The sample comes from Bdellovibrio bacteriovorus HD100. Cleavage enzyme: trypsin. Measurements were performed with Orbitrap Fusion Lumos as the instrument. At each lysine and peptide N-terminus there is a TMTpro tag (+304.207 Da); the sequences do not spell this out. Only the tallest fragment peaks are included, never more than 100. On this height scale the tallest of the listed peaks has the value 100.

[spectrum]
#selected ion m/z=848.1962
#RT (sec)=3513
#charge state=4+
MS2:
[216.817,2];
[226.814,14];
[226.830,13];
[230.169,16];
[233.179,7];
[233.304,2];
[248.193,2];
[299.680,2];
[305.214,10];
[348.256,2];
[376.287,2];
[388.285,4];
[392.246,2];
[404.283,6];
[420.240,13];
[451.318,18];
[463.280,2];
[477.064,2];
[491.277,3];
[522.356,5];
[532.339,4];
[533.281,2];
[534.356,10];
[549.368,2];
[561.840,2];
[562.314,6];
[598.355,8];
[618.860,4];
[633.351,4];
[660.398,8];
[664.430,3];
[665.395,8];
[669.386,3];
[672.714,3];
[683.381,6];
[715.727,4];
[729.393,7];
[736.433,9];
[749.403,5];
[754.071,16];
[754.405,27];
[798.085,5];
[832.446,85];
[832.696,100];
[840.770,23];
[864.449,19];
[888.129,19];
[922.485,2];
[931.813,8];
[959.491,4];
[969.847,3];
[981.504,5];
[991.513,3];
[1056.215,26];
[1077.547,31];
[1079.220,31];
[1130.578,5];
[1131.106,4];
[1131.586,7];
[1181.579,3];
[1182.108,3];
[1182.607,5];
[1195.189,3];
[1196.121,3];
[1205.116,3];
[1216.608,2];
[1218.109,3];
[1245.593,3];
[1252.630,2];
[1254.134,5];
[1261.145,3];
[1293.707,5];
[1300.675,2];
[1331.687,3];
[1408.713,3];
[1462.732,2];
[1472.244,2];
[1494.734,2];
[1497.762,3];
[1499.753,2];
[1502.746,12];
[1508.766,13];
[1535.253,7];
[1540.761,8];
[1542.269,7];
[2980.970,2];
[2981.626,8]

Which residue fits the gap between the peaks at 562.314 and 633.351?
A residue mass of 71.037, that of alanine (A), matches the observed gap of 71.037.

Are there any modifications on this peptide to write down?
Affirmative: oxidation on M19.

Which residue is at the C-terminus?
K, that is, lysine.

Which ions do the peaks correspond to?
299.680 y2++ | 305.214 cleaved tag | 392.246 a1 | 420.240 b1 | 451.318 y1 | 463.280 a2 | 491.277 b2 | 534.356 y2-CH4SO | 561.840 b6++ | 562.314 b3 | 598.355 y2 | 618.860 b7++ | 633.351 b4 | 665.395 y3-CH4SO | 672.714 b11+++ | 683.381 b8++ | 715.727 b12+++ | 729.393 y3 | 736.433 y4-CH4SO | 754.071 b13+++ | 754.405 b13+++ M+1 | 1196.121 b14++ | 1245.593 y8

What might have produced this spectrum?
DAAAGKNEMSKEDMQAAMM[Oxidation]K (0.98)

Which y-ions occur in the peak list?
y1, y2, y3 and y8.

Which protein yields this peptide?
Peptidyl-prolyl cis-trans isomerase (fkpA, Q6MK44), residues 63 to 82.

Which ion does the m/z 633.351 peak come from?
Peak at m/z 633.351, assigned b4: the first 4 residues (DAAA), charge 1+.

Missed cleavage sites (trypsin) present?
missed=2; after K6 and K11.